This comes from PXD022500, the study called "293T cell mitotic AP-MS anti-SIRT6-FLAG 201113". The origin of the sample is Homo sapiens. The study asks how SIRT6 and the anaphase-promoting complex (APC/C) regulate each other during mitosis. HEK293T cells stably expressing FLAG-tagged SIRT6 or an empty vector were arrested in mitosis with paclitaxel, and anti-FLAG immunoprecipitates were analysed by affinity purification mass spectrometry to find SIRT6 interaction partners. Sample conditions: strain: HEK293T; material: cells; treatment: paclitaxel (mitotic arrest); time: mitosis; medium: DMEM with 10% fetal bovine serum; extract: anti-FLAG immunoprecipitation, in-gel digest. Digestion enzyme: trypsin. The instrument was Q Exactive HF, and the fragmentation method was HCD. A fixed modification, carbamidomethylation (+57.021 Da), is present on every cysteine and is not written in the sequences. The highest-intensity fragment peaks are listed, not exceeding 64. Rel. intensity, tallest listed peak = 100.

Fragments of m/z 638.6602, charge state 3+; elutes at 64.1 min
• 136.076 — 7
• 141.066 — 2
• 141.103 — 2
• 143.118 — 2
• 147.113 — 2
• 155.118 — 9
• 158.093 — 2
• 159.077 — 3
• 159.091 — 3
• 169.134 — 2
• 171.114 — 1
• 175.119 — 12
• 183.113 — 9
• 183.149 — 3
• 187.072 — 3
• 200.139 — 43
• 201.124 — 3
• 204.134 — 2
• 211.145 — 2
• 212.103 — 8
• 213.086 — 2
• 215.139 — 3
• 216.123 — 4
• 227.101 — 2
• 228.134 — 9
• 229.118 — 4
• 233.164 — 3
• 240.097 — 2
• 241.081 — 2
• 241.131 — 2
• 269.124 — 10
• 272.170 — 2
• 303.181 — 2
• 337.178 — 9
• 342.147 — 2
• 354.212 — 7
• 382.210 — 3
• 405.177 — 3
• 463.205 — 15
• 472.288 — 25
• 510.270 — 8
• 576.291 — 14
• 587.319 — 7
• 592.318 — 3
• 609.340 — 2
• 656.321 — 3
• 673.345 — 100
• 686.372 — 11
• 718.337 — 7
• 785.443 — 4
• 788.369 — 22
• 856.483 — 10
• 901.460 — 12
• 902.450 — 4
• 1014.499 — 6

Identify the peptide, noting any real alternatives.
NIPNGLQEFLDPLCQR
Confidence: high

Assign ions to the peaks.
mz,ion
673.35,y5
200.14,a2
788.37,y6
463.21,y3
576.29,y4
901.46,y7
175.12,y1
269.12,int(PNG)
337.18,y5^2+
228.13,b2
510.27,int(PNGLQ)
212.10,int(PN)
229.12,int(LD)
201.12,int(LD-CO)
382.21,int(IPNG)
183.15,int(IP-CO)
656.32,y5-NH3
405.18,int(QEF)
592.32,b6-NH3
609.34,b6
303.18,y2
211.15,int(IP)
213.09,int(DP)
143.12,int(GL-CO)
158.09,y1-NH3
171.11,int(GL)